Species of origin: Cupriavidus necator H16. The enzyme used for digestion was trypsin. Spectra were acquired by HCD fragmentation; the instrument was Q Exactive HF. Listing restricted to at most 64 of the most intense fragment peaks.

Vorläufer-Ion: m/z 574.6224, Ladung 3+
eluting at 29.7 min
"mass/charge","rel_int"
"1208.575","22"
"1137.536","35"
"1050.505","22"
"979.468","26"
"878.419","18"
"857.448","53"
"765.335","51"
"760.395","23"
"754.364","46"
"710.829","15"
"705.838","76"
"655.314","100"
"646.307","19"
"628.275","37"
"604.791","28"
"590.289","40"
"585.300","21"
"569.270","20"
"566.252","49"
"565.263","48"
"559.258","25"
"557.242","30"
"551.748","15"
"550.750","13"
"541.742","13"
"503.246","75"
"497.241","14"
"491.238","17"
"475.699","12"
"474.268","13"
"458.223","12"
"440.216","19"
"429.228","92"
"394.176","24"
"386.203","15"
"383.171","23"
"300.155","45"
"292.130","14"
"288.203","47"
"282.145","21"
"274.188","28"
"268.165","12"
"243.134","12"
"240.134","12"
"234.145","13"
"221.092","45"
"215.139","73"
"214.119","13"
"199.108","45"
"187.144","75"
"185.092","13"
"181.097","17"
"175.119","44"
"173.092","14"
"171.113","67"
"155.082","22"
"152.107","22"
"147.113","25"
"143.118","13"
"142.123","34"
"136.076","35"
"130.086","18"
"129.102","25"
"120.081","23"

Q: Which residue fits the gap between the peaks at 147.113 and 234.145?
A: The spacing of 87.032 matches serine (S), whose residue mass is 87.032.

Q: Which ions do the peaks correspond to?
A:
- 147.113: y1
- 234.145: y2
- 394.176: y3
- 557.242: y4
- 628.275: y5
- 765.335: y6
- 383.171: y6 2+
- 878.419: y7
- 979.468: y8
- 1050.505: y9
- 1137.536: y10
- 569.270: y10 2+
- 1208.575: y11
- 604.791: y11 2+
- 655.314: y12 2+
- 705.838: y13 2+
- 754.364: y14 2+
- 503.246: y14 3+
- 215.139: b2
- 129.102: y1-H2O
- 130.086: y1-NH3
- 646.307: y12-H2O 2+
- 187.144: a2
- 155.082: int. TA-H2O
- 171.113: int. TP-CO
- 173.092: int. TA
- 181.097: int. TP-H2O
- 199.108: int. TP
- 282.145: int. TPT-H2O
- 300.155: int. TPT
- 458.223: int. PTTAS
- 136.076: Y immonium

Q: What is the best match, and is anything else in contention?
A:
1. LTPTTASATLHAYC(cam)SK (prob. 99%)